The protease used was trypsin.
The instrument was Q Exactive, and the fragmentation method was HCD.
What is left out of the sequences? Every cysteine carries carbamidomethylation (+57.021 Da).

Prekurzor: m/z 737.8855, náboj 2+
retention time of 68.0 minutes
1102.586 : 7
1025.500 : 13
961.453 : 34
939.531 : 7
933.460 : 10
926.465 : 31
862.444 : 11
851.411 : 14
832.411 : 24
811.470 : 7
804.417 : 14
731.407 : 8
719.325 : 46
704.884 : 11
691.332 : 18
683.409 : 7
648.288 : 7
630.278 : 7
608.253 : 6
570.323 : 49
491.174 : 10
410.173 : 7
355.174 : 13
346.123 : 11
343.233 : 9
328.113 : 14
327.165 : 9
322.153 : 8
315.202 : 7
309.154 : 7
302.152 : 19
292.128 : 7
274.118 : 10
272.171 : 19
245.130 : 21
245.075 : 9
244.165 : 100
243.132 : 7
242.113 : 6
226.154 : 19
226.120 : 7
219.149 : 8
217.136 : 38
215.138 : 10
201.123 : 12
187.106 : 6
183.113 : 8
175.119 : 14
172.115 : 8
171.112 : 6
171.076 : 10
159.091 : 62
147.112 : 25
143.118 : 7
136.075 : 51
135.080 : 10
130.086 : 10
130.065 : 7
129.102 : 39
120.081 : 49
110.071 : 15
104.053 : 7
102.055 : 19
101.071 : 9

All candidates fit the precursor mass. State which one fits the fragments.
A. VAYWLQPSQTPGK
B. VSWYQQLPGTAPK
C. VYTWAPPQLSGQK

B, sequence VSWYQQLPGTAPK. Matched b and y ions per candidate: 2 for A, 9 for B and 1 for C.

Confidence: confident, 99%
Marked peaks: 244.165 y2, 159.091 Imm-W, 136.075 Imm-Y, 570.323 y6, 129.102 y1-H2O, 147.112 y1, 226.154 y2-H2O, 355.174 b3-H2O, 130.086 y1-NH3, 327.165 int. PGTA, 101.071 Imm-Q, 683.409 y7, 1102.586 y10, 315.202 y3, 939.531 y9, 811.470 y8, 187.106 b2